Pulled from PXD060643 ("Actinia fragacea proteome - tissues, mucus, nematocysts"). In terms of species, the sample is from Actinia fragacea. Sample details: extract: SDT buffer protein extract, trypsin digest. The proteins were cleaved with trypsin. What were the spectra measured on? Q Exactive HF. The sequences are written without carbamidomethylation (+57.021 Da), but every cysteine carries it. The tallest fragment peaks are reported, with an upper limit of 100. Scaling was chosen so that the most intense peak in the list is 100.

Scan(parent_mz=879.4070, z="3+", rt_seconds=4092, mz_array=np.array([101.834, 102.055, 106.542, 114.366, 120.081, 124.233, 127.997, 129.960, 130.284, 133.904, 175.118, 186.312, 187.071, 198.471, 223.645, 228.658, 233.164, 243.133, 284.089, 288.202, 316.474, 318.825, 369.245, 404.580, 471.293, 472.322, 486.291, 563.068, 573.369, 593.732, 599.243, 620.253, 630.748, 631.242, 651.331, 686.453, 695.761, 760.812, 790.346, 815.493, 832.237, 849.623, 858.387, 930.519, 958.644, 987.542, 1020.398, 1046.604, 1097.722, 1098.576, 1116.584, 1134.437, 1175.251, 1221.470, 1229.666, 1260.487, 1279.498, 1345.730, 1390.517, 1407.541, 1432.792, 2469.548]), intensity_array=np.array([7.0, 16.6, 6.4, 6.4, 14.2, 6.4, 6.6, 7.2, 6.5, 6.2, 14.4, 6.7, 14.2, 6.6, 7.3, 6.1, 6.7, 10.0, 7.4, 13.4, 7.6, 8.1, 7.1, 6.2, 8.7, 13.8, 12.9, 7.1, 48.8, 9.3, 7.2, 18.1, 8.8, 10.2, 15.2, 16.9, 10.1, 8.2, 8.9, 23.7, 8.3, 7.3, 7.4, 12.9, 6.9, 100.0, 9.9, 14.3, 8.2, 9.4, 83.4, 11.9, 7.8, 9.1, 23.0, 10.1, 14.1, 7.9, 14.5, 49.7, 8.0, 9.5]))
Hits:
- LFNHYDDDNSGEIEGDEITALLR, very strong
Monoisotopic mass: 2635.2038 Da; Precursor error: -1.8 ppm; Protein match: Calbindin-32-like isoform X1 (LOC116306424, A0A6P8J2P9); Location: 199-221; Measured neutral mass: 2635.199 Da
Fragment ions: 987.542 (y9), 1116.584 (y10), 1407.541 (b12), 573.369 (y5), 815.493 (y7), 1229.666 (y11), 686.453 (y6), 102.055 (imm(E)), 1390.517 (b12-NH3), 175.118 (y1), 187.071 (internal GE), 120.081 (imm(F)), 472.322 (y4), 288.202 (y2), 930.519 (y8), 1134.437 (b9), 631.242 (b11-NH3++), 695.761 (b12-NH3++), 1260.487 (b11-H2O), 243.133 (internal EI), 1020.398 (b8), 1098.576 (y10-H2O), 1221.470 (b10), 790.346 (b6), 630.748 (b11-H2O++), 760.812 (b13++), 233.164 (a2)